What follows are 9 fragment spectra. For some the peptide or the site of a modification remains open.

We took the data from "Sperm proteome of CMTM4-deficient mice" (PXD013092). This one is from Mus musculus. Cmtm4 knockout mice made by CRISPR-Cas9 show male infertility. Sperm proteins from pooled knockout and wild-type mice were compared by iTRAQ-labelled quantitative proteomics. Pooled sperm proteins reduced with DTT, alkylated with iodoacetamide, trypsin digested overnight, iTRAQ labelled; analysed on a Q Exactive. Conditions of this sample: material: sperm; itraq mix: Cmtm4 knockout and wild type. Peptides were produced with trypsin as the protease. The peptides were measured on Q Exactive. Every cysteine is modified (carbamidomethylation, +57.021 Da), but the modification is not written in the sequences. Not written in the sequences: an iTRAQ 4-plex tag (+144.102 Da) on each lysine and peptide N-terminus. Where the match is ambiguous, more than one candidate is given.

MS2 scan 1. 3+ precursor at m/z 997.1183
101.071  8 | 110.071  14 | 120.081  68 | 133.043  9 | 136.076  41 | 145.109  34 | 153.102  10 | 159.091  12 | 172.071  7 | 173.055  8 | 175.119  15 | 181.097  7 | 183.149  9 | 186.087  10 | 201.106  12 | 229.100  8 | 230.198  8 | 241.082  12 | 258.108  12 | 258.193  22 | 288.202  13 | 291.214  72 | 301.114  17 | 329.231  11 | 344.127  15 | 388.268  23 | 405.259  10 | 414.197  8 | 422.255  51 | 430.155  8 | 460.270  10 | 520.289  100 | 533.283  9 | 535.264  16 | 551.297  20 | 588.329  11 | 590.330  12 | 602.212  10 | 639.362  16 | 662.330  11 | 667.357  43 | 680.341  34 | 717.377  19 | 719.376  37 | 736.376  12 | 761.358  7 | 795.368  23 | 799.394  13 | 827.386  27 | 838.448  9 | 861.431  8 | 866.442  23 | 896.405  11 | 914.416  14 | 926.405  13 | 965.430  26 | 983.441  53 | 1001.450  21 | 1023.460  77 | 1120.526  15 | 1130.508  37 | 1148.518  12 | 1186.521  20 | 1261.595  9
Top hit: IFDFCSSFLLN(deam)GQEYPMDEEMK - 85%
Chemical formula: C128[13C]6H197N27[15N]2O42S3
Precursor error: -4.8 ppm
Matched intensity: 76%
Observed mass: 2988.333 Da
Peak identities:
- 291.21: y1
- 422.26: y2
- 551.30: y3
- 680.34: y4
- 795.37: y5
- 926.41: y6
- 1023.46: y7
- 1186.52: y8
- 258.19: b1
- 405.26: b2
- 520.29: b3
- 667.36: b4
- 827.39: b5
- 914.42: b6
- 1001.45: b7
- 1148.52: b8
- 1261.60: b9
- 533.28: y3-H2O
- 662.33: y4-H2O
- 896.41: b6-H2O
- 983.44: b7-H2O
- 1130.51: b8-H2O
- 230.20: a1
- 639.36: a4
- 799.39: a5
- 1120.53: a8
- 173.06: internal-N(deam)G
- 186.09: internal-GQ
- 201.11: internal-PM-CO
- 229.10: internal-PM
- 258.11: internal-QE
- 301.11: internal-N(deam)GQ
- 344.13: internal-PMD
- 414.20: internal-LN(deam)GQ
- 430.16: internal-N(deam)GQE
- 602.21: internal-PMDEE
- 101.07: imm Q
- 120.08: imm F
- 133.04: imm C(cam)
- 136.08: imm Y
- 145.11: tag ion

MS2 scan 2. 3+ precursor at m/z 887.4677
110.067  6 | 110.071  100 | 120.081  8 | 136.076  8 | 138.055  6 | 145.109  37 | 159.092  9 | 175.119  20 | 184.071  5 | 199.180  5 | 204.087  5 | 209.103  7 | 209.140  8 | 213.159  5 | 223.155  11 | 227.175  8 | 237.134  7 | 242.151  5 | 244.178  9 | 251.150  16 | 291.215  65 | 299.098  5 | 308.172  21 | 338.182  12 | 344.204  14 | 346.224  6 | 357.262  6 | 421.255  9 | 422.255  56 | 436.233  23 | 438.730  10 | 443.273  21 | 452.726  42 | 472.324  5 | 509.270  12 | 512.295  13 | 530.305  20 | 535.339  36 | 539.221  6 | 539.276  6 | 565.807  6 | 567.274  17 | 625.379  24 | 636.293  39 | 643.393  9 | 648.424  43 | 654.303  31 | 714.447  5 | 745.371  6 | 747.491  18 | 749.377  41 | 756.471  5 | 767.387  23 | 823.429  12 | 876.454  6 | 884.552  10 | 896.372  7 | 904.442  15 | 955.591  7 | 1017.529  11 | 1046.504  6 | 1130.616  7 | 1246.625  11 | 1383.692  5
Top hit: YQMSIHLLEDNSEAHVLLMK as its M+1 isotope - 98%
Chemical formula: C112[13C]6H191N29[15N]2O34S2
Matched intensity: 75%
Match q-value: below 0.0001
Observed mass: 2659.381 Da (M+1 peak)
Peak identities:
- 291.22: y1
- 422.26: y2
- 535.34: y3
- 648.42: y4
- 747.49: y5
- 884.55: y6
- 955.59: y7
- 308.17: b1
- 436.23: b2
- 567.27: b3
- 654.30: b4
- 767.39: b5
- 904.44: b6
- 452.73: b6(2+)
- 1017.53: b7
- 509.27: b7(2+)
- 1130.62: b8
- 565.81: b8(2+)
- 1383.69: y11-NH3
- 636.29: b4-H2O
- 749.38: b5-H2O
- 539.28: a3
- 876.45: a6
- 199.18: internal-LL-CO
- 209.10: internal-AH
- 209.14: internal-HV-CO
- 213.16: internal-VL
- 223.16: internal-IH-CO
- 227.18: internal-LL
- 237.13: internal-HV
- 251.15: internal-IH
- 338.18: internal-SIH
- 421.26: internal-AHVL
- 110.07: imm H
- 136.08: imm Y
- 145.11: tag ion

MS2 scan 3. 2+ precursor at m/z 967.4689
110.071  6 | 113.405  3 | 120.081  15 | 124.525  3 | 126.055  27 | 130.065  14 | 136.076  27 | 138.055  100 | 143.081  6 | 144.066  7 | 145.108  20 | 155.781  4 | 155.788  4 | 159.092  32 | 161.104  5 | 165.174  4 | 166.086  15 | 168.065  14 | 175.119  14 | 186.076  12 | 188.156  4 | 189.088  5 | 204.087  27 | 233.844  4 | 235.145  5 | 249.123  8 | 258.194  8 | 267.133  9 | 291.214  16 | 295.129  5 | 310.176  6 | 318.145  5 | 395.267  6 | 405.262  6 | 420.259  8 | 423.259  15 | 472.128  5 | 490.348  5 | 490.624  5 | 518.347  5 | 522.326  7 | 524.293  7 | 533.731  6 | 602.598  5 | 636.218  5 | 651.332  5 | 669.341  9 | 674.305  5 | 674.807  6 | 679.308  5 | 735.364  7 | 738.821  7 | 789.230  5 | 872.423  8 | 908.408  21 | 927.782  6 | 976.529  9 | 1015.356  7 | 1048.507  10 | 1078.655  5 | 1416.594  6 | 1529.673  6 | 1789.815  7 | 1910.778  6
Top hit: LFLEYTDSSYEEK with a sodium ion in place of a proton (+21.982 Da) (unlocalised) - 70%
Observed mass: 1932.923 Da
Peak identities:
- 291.21: y1
- 420.26: y2
- 908.41: y6
- 1416.59: y10
- 1529.67: y11
- 258.19: b1
- 405.26: b2
- 518.35: b3
- 490.35: a3
- 120.08: imm F
- 136.08: imm Y
- 145.11: tag ion

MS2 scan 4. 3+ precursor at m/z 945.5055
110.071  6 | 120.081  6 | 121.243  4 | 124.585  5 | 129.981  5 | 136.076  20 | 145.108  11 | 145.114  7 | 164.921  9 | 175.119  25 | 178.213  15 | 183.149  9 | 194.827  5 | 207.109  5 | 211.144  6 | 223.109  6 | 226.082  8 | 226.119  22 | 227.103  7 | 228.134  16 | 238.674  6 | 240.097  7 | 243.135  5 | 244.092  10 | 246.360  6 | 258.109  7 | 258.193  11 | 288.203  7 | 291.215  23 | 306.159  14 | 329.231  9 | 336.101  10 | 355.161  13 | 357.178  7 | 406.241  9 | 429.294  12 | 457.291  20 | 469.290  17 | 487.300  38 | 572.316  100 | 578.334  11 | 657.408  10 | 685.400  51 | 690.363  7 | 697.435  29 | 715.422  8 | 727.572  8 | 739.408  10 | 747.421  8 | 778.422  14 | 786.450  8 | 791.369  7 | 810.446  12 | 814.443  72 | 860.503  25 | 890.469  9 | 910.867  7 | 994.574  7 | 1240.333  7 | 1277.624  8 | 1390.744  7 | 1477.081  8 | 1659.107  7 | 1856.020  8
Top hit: QLTPLYPQETQLEEQLYQQALR as its M+1 isotope - 75%
Observed mass: 2833.495 Da (M+1 peak)
Peak identities:
- 175.12: y1
- 288.20: y2
- 778.42: y6
- 1390.74: y11
- 487.30: b3
- 697.44: b5
- 860.50: b6
- 469.29: b3-H2O
- 355.16: internal-PQE
- 136.08: imm Y
- 145.11: tag ion

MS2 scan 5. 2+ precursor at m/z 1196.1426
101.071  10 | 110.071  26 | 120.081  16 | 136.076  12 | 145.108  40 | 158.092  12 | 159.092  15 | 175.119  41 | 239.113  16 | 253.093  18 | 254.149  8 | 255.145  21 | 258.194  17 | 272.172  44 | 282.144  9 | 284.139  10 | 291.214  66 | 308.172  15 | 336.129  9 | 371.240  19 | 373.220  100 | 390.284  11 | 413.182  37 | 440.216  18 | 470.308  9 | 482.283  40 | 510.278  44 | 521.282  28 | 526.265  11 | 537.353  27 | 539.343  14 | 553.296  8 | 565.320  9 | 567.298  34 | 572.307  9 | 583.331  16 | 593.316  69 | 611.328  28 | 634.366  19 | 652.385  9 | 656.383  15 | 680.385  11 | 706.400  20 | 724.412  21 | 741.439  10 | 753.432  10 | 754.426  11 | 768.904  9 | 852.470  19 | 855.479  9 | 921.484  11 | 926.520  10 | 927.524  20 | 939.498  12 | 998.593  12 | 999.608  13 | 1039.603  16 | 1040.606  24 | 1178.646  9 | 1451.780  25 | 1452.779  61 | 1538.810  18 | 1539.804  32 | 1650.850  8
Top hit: LDHTLQSPWEIAAQWVVPR as its M+1 isotope - 99%
Chemical formula: C108[13C]3H168N29[15N]O29
Matched intensity: 70%
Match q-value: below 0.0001
Observed mass: 2390.271 Da (M+1 peak)
Peak identities:
- 175.12: y1
- 272.17: y2
- 371.24: y3
- 470.31: y4
- 656.38: y5
- 855.48: y7
- 926.52: y8
- 1039.60: y9
- 1451.78: y12
- 1538.81: y13
- 258.19: b1
- 373.22: b2
- 510.28: b3
- 611.33: b4
- 724.41: b5
- 852.47: b6
- 939.50: b7
- 158.09: y1-NH3
- 255.15: y2-NH3
- 593.32: b4-H2O
- 706.40: b5-H2O
- 921.48: b7-H2O
- 482.28: a3
- 583.33: a4
- 239.11: internal-HT
- 253.09: internal-DH
- 284.14: internal-PW
- 413.18: internal-PWE
- 526.27: internal-PWEI
- 101.07: imm Q
- 110.07: imm H
- 159.09: imm W
- 145.11: tag ion
- 927.52: y8 isotope
- 1040.61: y9 isotope
- 1452.78: y12 isotope
- 1539.80: y13 isotope

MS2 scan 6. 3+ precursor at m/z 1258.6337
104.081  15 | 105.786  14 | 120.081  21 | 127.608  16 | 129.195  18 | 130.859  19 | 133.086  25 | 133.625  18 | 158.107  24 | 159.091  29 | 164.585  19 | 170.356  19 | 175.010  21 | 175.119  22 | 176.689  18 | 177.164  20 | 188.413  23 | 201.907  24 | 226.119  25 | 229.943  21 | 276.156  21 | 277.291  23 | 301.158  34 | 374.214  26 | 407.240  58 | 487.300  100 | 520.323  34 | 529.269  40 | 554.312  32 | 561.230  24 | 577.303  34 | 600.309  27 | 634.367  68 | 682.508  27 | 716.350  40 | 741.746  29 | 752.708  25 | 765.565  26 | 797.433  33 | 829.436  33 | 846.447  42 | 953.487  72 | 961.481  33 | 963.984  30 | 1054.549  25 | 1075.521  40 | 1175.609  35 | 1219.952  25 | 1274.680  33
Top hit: YFVSSGSVTVN(deam)ADSSVQLLAEEAVTLDMLDLGAAR - 40%; YFVSSGSVTVNADSSVQ(deam)LLAEEAVTLDMLDLGAAR - 10%; YFVSSGSVTVNADSSVQLLAEEAVTLDMLDLGAAR as its M+1 isotope - 10%
Observed mass: 3772.879 Da
Peak identities (best match):
- 175.12: y1
- 374.21: y4
- 487.30: y5
- 846.45: y8
- 961.48: y9
- 1175.61: y11
- 1274.68: y12
- 554.31: b3
- 829.44: y8-NH3
- 529.27: y10-NH3(2+)
- 953.49: b8-H2O
- 120.08: imm F

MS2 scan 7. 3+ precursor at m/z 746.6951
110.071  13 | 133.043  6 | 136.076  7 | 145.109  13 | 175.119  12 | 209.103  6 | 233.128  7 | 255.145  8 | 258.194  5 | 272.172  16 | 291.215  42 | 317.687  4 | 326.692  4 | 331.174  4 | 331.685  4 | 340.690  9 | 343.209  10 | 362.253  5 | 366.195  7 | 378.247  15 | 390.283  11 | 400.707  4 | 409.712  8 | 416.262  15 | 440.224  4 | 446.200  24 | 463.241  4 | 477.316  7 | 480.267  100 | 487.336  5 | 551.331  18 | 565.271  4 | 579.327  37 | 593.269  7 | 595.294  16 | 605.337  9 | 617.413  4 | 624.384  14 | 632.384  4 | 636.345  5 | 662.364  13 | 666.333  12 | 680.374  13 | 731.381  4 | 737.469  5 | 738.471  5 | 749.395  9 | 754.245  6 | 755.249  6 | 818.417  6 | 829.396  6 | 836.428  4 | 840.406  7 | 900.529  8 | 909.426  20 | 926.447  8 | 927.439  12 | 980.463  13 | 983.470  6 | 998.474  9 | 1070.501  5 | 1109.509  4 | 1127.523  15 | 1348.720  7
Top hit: LTGYTCSAIGSGPYAN(deam)HAPR - 99%
Chemical formula: C94[13C]3H148N27[15N]O31S
Precursor error: -1.0 ppm
Matched intensity: 61%
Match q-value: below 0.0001
Observed mass: 2237.063 Da
Peak identities:
- 175.12: y1
- 272.17: y2
- 343.21: y3
- 480.27: y4
- 595.29: y5
- 666.33: y6
- 829.40: y7
- 926.45: y8
- 983.47: y9
- 1070.50: y10
- 1127.52: y11
- 258.19: b1
- 416.26: b3
- 579.33: b4
- 680.37: b5
- 840.41: b6
- 927.44: b7
- 998.47: b8
- 255.15: y2-NH3
- 463.24: y4-NH3
- 1109.51: y11-H2O
- 662.36: b5-H2O
- 909.43: b7-H2O
- 980.46: b8-H2O
- 551.33: a4
- 209.10: internal-HA
- 110.07: imm H
- 133.04: imm C(cam)
- 136.08: imm Y
- 145.11: tag ion

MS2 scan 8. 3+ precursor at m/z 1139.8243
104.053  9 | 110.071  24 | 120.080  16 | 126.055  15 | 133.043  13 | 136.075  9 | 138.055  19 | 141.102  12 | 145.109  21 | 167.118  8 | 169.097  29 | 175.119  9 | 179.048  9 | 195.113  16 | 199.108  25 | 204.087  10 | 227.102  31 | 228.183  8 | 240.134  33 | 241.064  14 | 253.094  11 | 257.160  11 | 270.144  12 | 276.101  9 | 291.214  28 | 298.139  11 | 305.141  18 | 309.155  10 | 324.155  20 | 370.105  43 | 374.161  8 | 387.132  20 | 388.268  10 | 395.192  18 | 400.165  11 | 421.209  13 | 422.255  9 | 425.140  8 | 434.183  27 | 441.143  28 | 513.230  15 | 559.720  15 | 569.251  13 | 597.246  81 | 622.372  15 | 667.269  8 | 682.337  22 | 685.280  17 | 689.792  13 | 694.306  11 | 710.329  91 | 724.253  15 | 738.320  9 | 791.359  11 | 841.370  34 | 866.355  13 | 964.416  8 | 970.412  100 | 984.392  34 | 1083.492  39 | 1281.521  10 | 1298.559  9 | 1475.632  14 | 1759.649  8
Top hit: CEYLMELMTPAACPEPPPEAPSDGDHDEL as its M+2 isotope - 90%
Chemical formula: C142[13C]3H219N34[15N]O52S4
Matched intensity: 71%
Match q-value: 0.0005
Observed mass: 3416.451 Da (M+2 peak)
Peak identities:
- 513.23: y4
- 685.28: y6
- 984.39: y9
- 1281.52: y12
- 689.79: y13(2+)
- 1475.63: y14
- 738.32: y14(2+)
- 305.14: b1
- 434.18: b2
- 597.25: b3
- 710.33: b4
- 841.37: b5
- 970.41: b6
- 1083.49: b7
- 667.27: y6-H2O
- 569.25: a3
- 682.34: a4
- 141.10: internal-PA-CO
- 167.12: internal-PP-CO
- 169.10: internal-PA
- 195.11: internal-PP
- 199.11: internal-TP
- 227.10: internal-PE
- 240.13: internal-PAA
- 253.09: internal-DH
- 270.14: internal-TPA
- 298.14: internal-PEA
- 324.16: internal-PEP
- 387.13: internal-CPE
- 395.19: internal-PPEA
- 400.17: internal-PAAC
- 421.21: internal-PEPP
- 425.14: internal-DGDH
- 104.05: imm M
- 110.07: imm H
- 133.04: imm C(cam)
- 136.08: imm Y
- 145.11: tag ion

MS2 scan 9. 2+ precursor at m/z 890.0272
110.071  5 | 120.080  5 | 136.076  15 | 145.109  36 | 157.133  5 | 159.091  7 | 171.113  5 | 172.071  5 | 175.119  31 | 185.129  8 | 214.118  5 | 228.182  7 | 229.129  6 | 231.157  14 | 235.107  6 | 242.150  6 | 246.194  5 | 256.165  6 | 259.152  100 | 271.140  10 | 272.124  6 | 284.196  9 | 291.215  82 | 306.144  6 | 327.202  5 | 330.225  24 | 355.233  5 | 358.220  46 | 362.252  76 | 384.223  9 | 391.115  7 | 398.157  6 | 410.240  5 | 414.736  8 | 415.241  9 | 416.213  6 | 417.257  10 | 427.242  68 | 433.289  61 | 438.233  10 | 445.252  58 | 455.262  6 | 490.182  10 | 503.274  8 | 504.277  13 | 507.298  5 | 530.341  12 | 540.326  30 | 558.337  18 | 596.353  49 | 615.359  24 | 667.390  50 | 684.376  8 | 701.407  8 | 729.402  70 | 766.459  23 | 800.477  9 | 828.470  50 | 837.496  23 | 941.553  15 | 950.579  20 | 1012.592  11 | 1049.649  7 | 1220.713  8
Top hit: NVSLGNVLAVAYAAK as its M+1 isotope - 99%
Chemical formula: C75[13C]6H136N20[15N]2O22
Matched intensity: 86%
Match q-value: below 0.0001
Observed mass: 1778.040 Da (M+1 peak)
Peak identities:
- 291.22: y1
- 362.25: y2
- 433.29: y3
- 596.35: y4
- 667.39: y5
- 766.46: y6
- 837.50: y7
- 950.58: y8
- 1049.65: y9
- 1220.71: y11
- 259.15: b1
- 358.22: b2
- 445.25: b3
- 558.34: b4
- 615.36: b5
- 729.40: b6
- 828.47: b7
- 941.55: b8
- 1012.59: b9
- 427.24: b3-H2O
- 540.33: b4-H2O
- 231.16: a1
- 330.23: a2
- 417.26: a3
- 530.34: a4
- 701.41: a6
- 800.48: a7
- 157.13: internal-LA-CO
- 171.11: internal-LG
- 172.07: internal-GN
- 185.13: internal-LA
- 214.12: internal-NV
- 235.11: internal-AY
- 242.15: internal-AVA
- 271.14: internal-GNV
- 284.20: internal-VLA
- 306.14: internal-AYA
- 327.20: internal-NVL
- 355.23: internal-LAVA
- 384.22: internal-LGNV
- 136.08: imm Y
- 145.11: tag ion